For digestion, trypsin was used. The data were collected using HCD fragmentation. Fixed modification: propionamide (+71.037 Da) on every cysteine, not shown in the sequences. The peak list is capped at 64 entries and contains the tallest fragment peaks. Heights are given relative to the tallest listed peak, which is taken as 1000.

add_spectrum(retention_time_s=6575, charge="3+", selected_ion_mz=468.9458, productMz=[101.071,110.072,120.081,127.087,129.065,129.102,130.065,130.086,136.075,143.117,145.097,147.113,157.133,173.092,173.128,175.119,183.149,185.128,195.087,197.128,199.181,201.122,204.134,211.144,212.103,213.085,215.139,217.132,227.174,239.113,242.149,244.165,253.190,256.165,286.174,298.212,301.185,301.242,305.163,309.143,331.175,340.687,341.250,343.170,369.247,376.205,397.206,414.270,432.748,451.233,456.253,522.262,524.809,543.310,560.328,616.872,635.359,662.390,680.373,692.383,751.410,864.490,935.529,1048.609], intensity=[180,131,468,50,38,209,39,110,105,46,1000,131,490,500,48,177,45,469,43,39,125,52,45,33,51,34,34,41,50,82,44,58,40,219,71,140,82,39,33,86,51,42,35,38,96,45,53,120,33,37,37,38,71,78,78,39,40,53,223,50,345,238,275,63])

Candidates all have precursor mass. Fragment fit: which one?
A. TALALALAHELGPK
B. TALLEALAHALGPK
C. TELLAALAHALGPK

A - TALALALAHELGPK.

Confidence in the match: 99%
Annotation: 110.072 = H immonium, 129.102 = y(1)-18, 130.086 = y(1)-17, 145.097 = a(2), 147.113 = y(1), 157.133 = internal AL-28, 173.092 = b(2), 185.128 = internal AL, 244.165 = y(2), 256.165 = internal ALA, 286.174 = b(3), 298.212 = internal LAL, 301.185 = y(3), 340.687 = y(6)^2, 369.247 = internal ALAL, 376.205 = y(7)^2, 397.206 = internal ELGP, 414.270 = y(4), 432.748 = y(8)^2, 524.809 = y(10)^2, 543.310 = y(5), 560.328 = y(11)^2, 616.872 = y(12)^2, 680.373 = y(6), 751.410 = y(7), 864.490 = y(8), 935.529 = y(9), 1048.609 = y(10)